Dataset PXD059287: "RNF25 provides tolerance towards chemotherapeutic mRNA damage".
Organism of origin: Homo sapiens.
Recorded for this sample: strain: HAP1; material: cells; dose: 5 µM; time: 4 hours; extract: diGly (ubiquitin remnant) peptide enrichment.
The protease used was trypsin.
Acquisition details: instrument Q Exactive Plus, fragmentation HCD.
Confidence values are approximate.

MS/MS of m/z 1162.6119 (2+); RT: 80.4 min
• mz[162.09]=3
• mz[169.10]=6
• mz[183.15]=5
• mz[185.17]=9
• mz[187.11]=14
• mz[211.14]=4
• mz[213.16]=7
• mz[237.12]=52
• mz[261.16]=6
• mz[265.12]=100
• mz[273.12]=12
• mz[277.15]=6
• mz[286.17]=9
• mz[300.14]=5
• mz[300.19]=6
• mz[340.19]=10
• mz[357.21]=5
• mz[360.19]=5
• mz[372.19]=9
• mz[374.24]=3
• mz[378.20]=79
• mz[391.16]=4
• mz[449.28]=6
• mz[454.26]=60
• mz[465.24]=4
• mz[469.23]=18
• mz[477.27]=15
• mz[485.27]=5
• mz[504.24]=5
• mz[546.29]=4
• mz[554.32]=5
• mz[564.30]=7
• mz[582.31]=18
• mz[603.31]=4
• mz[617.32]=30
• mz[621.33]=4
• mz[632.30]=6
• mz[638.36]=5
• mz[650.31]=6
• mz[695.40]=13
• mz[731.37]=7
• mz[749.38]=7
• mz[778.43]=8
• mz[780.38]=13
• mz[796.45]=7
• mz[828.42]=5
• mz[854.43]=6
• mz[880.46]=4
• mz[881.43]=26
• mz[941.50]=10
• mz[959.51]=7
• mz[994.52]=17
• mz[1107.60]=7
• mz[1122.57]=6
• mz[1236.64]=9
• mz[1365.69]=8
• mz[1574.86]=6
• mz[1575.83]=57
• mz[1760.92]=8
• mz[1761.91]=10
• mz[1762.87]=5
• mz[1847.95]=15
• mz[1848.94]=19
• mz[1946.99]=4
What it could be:
* TYLVSGQPLEEIITYYPAMK(+8.01)	90%
Monoisotopic mass: 2323.1901 Da | Precursor mass error: +8.2 ppm | Protein match: Prostaglandin E synthase 2 (PTGES2, Q9H7Z7) | Neutral mass: 2323.209 Da
Peak annotations:
internal PA: 169.10
internal PL-CO: 183.15
internal LV-CO: 185.17
internal VS: 187.11
internal PL: 211.14
internal LV: 213.16
a2: 237.12
b2: 265.12
internal SGQ: 273.12
internal YL: 277.15
y2: 286.17
internal LVS: 300.19
internal PLE: 340.19
y3: 357.21
b3-H2O: 360.19
internal VSGQ: 372.19
b3: 378.20
a4: 449.28
y4: 454.26
internal PLEE: 469.23
b4: 477.27
b5-H2O: 546.29
b5: 564.30
internal PLEEI: 582.31
b6-H2O: 603.31
y5: 617.32
b6: 621.33
internal PLEEII: 695.40
b7-H2O: 731.37
b7: 749.38
y6: 780.38
y7: 881.43
y8: 994.52
y9: 1107.60
y10: 1236.64
y11: 1365.69
y13: 1575.83
y15: 1760.92
y15 isotope: 1761.91
y16: 1847.95
y16 isotope: 1848.94
y17: 1946.99